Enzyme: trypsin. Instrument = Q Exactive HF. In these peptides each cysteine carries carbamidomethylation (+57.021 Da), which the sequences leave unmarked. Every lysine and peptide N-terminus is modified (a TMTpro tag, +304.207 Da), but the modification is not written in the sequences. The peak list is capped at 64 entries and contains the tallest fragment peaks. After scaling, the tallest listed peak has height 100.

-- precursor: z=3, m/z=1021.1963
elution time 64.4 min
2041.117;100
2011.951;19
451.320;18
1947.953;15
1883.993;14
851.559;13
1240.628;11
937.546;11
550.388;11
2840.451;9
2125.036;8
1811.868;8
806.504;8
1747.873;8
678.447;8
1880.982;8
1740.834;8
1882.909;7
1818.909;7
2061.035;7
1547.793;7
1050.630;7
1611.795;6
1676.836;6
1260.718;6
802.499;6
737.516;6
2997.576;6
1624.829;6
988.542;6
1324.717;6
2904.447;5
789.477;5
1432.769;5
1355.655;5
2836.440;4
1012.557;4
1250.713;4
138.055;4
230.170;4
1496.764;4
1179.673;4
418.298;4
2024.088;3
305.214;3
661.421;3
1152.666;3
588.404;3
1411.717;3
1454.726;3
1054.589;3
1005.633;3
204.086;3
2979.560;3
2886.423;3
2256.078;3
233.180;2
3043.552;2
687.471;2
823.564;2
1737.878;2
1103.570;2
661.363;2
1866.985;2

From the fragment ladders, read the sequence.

For the precursor at m/z 1021.1963 in charge state 3+, the neutral mass is 3060.567 Da.

With water plus a proton (19.018) as the starting point, the y ladder from the C-terminus reads:
y1 451.320: +432.302 = K(+304.21)
y2 550.388: +99.068 = V
y3 678.447: +128.059 = Q
y4 806.504: +128.057 = Q
y5 937.546: +131.042 = M
y6 1050.630: +113.084 = L/I
y7 1179.673: +129.043 = E
y8 1250.713: +71.040 = A
y? 1737.878: +487.165 = residues not identified by this step
Intact peptide (MH+) less the final y ion: 1323.70 = residues not identified by this step

b series (read from the N-terminus; start 1.007, a proton):
b1 737.516: +736.509 = K(+304.21) with the terminal +304.21
b2 851.559: +114.043 = N
b4 1005.633: +154.074 = perhaps G + P (order unknown)
b5 1152.666: +147.033 = M(+15.99)
b7 1324.717: +172.051 = perhaps D + G (order unknown)
b9 1496.764: +172.047 = perhaps D + G (order unknown)
b10 1611.795: +115.031 = D
b11 1740.834: +129.039 = E
b12 1811.868: +71.034 = A
b13 1882.909: +71.041 = A
b14 2011.951: +129.042 = E
b15 2125.036: +113.085 = L/I
b16 2256.078: +131.042 = M

These singly charged ions give only part of the sequence: KN<154.074>M[+15.9949]<172.051><172.047>DEAAELMQQVK. Read L as L or I.

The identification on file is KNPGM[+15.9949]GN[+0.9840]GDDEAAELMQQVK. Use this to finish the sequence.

154.074 = PG (calculated 154.074)
172.051 = GN[+0.9840] (calculated 172.048)
172.047 = GD (calculated 172.048)
The peptide's calculated mass is 3060.568 Da.

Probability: 85%
Competing matches: KNP[+15.9949]GMGN[+0.9840]GDDEAAELMQQVK, 10%
Fragment assignments (first sequence):
- y1+, 451.32
- y2+, 550.39
- y3+, 678.45
- y4+, 806.50
- y5+, 937.55
- y6+, 1050.63
- y7+, 1179.67
- y8+, 1250.71
- y13+, 1737.88
- b1+, 737.52
- b2+, 851.56
- b4+, 1005.63
- b5+, 1152.67
- b7+, 1324.72
- b9+, 1496.76
- b10+, 1611.80
- b11+, 1740.83
- b12+, 1811.87
- b13+, 1882.91
- b14+, 2011.95
- b15+, 2125.04
- b16+, 2256.08
- y3-NH3+, 661.42
- y4-NH3+, 789.48
- y10-H2O+, 1432.77
- y11-H2O+, 1547.79
- b7-CH4SO+, 1260.72
- b11-CH4SO+, 1676.84
- b12-CH4SO+, 1747.87
- b13-CH4SO+, 1818.91
- b14-CH4SO+, 1947.95
- b15-CH4SO+, 2061.04
- a2+, 823.56
- tag ion, 305.21